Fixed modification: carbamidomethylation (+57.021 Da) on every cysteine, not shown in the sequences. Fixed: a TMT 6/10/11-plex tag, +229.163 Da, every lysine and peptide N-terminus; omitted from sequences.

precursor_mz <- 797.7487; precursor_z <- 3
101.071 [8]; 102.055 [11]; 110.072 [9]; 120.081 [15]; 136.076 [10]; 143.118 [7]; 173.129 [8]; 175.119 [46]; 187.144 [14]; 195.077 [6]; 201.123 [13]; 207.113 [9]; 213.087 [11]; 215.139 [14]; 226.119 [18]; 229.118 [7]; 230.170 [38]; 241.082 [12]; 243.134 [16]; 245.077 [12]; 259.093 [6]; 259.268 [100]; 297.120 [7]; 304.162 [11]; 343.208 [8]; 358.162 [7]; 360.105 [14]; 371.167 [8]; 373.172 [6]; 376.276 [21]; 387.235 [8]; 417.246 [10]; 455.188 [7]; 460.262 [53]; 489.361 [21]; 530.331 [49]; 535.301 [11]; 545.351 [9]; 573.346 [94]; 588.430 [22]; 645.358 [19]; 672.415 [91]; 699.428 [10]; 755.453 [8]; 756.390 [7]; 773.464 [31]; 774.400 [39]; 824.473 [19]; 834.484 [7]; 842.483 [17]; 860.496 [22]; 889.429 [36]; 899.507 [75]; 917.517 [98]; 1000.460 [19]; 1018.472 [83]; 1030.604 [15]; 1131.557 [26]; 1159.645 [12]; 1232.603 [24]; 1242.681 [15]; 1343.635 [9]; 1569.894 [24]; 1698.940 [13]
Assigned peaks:
102.055 E immonium
173.129 VT-CO internal
175.119 y1
187.144 TI-CO internal
201.123 VT internal
215.139 TI internal
229.118 DL internal
230.170 tag ion
243.134 EI internal
245.077 ED internal
304.162 y2
358.162 IED internal
360.105 DED internal
417.246 y3
460.262 b2
530.331 y4
545.351 a3
573.346 b3
645.358 y5
672.415 b4
755.453 b5-H2O
756.390 y6-H2O
773.464 b5
774.400 y6
842.483 b6-H2O
860.496 b6
889.429 y7
899.507 b7-H2O
917.517 b7
1000.460 y8-H2O
1018.472 y8
1030.604 b8
1131.557 y9
1159.645 b9
1232.603 y10
1242.681 b10-H2O
1343.635 y11-H2O
Interpretation: TEIVTSGLETIEDEDLIER
Match confidence: 99%
Mass error: -1.0 ppm | Explained intensity: 73% | Backbone bonds with an ion: 17 of 18 | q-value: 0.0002 | Species: Bacillus subtilis | Precursor neutral mass: 2390.224 Da | Order not shown by the fragments: T1-E2

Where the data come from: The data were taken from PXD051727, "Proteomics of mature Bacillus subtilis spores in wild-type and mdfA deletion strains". Source organism: Bacillus subtilis PY79. Recorded for this sample: strain: PY79; material: mature spores; extract: high pH reversed-phase peptide fraction; fraction: 1. Peptides were produced with trypsin as the protease. Instrument | Orbitrap Fusion.